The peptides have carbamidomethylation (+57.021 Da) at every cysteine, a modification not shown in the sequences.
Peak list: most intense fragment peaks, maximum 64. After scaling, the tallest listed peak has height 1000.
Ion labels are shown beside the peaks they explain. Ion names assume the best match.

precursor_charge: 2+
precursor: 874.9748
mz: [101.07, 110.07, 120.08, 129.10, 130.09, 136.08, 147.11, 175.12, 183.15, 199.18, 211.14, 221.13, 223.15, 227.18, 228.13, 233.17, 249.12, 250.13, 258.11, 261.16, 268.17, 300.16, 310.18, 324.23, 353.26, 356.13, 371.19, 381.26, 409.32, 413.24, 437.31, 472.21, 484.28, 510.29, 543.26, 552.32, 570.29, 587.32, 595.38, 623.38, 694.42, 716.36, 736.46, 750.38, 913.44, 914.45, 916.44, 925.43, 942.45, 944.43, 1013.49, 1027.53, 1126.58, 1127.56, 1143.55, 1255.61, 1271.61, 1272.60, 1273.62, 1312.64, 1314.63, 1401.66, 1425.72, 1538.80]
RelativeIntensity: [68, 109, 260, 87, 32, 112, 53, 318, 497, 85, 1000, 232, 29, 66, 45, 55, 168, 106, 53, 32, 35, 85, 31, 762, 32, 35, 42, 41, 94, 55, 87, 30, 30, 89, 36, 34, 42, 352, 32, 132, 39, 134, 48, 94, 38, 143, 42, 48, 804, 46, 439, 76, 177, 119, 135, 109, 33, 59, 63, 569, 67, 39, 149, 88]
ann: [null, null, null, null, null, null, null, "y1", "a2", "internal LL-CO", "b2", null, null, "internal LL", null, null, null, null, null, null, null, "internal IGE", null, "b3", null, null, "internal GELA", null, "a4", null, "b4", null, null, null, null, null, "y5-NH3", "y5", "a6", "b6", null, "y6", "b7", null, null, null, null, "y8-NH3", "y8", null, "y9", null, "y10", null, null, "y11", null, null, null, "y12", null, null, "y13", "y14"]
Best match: PLLIGELAPEEPSLDR - 0.99
Elemental formula: C78H129N19O26; Monoisotopic mass: 1747.9356 Da; Explained intensity: 68%; Backbone bonds with an ion: 10 of 15; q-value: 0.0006; Protein match: Acyl-CoA 6-desaturase (Fads2, Q9Z122); Position in protein: 88-103; Organism: Rattus norvegicus

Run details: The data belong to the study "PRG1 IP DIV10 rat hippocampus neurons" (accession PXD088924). This sample is of Rattus norvegicus origin. Recorded for this sample: material: primary hippocampal neurons, immunoprecipitate; time: 10 days in vitro. Cleavage enzyme: trypsin. Spectra from Q Exactive HF-X. Charge deconvolution was applied to those fragments whose charge was readable.